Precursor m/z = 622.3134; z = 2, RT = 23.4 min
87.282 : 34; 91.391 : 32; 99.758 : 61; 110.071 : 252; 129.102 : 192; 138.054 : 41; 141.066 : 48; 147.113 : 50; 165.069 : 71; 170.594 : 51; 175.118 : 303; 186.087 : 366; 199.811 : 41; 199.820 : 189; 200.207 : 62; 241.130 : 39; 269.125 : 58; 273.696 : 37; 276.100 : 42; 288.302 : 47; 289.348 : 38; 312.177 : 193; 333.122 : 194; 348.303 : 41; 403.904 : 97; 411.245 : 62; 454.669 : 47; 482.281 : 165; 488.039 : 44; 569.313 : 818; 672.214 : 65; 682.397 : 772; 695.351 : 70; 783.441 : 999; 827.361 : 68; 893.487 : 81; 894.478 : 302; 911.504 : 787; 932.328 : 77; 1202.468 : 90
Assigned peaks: y7+ (783.441) | y5+ (569.313) | y8+ (911.504) | y6+ (682.397) | b3+ (186.087) | y1+ (175.118) | y8-NH3+ (894.478) | imm H (110.071) | b4+ (333.122) | y2+ (312.177) | y4+ (482.281) | y8-H2O+ (893.487) | y3+ (411.245) | b4-CH4SO+ (269.125) | internal-M[Oxidation]Q (276.100)
Peptide: GGAM[Oxidation]QTISAVHR (0.99)
Mass error: -1.3 ppm
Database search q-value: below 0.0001
Precursor neutral mass: 1242.612 Da
Order not shown by the fragments: G1-A3

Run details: Source organism: Schistosoma mansoni. Experimental condition: material: esophageal fragment of adult worm; time: adult, 45 days after mouse infection. The sample was digested using trypsin. Spectrometer: Q Exactive HF.